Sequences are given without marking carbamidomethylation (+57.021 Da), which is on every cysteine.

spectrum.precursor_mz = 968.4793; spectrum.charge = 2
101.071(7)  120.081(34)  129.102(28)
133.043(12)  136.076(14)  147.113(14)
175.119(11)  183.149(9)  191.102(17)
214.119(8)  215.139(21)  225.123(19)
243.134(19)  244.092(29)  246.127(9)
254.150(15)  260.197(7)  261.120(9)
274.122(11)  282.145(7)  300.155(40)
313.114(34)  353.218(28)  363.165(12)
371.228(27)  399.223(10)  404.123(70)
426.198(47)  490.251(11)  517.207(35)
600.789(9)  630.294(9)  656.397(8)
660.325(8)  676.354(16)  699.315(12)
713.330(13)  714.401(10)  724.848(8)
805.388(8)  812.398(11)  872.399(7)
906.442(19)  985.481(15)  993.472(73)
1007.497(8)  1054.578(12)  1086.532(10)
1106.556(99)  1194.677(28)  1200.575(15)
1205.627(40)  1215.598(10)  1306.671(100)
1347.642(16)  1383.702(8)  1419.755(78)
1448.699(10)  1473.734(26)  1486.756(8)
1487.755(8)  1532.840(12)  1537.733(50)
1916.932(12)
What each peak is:
101.071	imm. Q
129.102	y1-H2O+
133.043	imm. C(cam)
147.113	y1+
215.139	int IT
244.092	b2+
246.127	int CI-CO
260.197	y2+
274.122	int CI
404.123	b3+
490.251	y4+
517.207	b4+
630.294	b5+
676.354	y6+
713.330	b6-H2O+
805.388	y7+
812.398	b7-H2O+
906.442	y8+
993.472	y9+
1106.556	y10+
1205.627	y11+
1306.671	y12+
1347.642	b12+
1419.755	y13+
1532.840	y14+
Candidate: DQCIITVISTESVDDLK [confident]
Modified residues: only the fixed ones
Theoretical neutral mass: 1934.9507 Da
Share of listed intensity explained: 54%
Neutral mass: 1934.944 Da
Residues whose order the peaks leave open: D1-Q2

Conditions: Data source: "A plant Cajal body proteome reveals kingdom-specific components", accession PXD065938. The biological source of the sample is Nicotiana benthamiana. The sample: material: leaf nuclear fractions and isolated Cajal bodies; extract: fluorescence-activated sorted nuclei and particles, crosslink reversed; method: label-free, Orbitrap Exploris 480, top20 HCD; pooled peak list. Proteolysis: trypsin. Peaks come from MaxQuant's processed lists, in which most multiply charged fragments are given as 1+.